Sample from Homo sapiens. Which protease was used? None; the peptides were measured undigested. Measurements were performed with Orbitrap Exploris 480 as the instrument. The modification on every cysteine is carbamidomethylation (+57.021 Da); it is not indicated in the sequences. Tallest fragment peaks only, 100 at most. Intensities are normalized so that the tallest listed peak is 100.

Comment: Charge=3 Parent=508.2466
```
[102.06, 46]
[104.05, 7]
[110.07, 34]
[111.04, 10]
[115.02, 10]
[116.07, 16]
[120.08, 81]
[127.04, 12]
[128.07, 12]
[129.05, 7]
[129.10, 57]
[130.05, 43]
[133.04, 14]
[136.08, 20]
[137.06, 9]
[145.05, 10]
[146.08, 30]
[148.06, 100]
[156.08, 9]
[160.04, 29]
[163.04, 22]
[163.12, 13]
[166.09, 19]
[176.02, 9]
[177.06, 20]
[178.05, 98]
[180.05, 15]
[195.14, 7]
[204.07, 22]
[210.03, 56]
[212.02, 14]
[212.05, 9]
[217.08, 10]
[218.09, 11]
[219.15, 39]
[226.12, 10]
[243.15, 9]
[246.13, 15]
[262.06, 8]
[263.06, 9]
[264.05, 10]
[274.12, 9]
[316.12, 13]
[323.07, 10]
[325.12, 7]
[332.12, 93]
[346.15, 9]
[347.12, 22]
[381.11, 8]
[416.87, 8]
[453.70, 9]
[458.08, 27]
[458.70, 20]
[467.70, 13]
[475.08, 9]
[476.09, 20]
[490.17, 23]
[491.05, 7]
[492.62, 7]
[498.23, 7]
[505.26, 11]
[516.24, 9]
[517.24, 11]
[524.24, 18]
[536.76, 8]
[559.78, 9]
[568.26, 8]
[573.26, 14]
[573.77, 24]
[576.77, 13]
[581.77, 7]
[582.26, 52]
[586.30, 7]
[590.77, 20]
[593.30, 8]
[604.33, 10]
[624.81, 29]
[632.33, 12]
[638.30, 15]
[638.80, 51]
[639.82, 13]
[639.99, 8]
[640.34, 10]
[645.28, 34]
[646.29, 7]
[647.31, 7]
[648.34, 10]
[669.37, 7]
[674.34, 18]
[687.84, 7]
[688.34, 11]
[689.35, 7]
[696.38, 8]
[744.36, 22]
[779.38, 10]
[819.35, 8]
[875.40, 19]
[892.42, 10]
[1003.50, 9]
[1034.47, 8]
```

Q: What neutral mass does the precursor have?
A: Subtract 1.00728 from the m/z and multiply the result by 3: 1521.718 Da.

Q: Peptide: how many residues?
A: The peptide is 13 residues long.

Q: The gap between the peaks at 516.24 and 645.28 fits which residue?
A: The distance between the peaks is 129.04, which fits the residue mass of glutamate (E), 129.04.

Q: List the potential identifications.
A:
1. NKGDTEVMKCIVE: 0.99

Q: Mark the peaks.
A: y1 (148.06), y5 (648.34), y6 (779.38), b2 (243.15), b5 (516.24), b6 (645.28), b7 (744.36), b8 (875.40), b9 (1003.50), b10^2 (582.26), b11^2 (638.80), b12^2 (688.34), y1-18 (130.05), b2-17 (226.12), b5-18 (498.23), b10-18^2 (573.26), imm(E) (102.06), imm(M) (104.05), imm(C(cam)) (133.04)

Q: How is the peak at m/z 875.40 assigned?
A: The ion observed at m/z 875.40 is b8. It represents the first 8 residues (NKGDTEVM), charge 1+.

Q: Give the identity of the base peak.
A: That's y1 at m/z 148.06, in other words the last residue (E), charge 1+.

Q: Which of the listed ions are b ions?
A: b2, b5, b6, b7, b8, b9, b10, b11 and b12.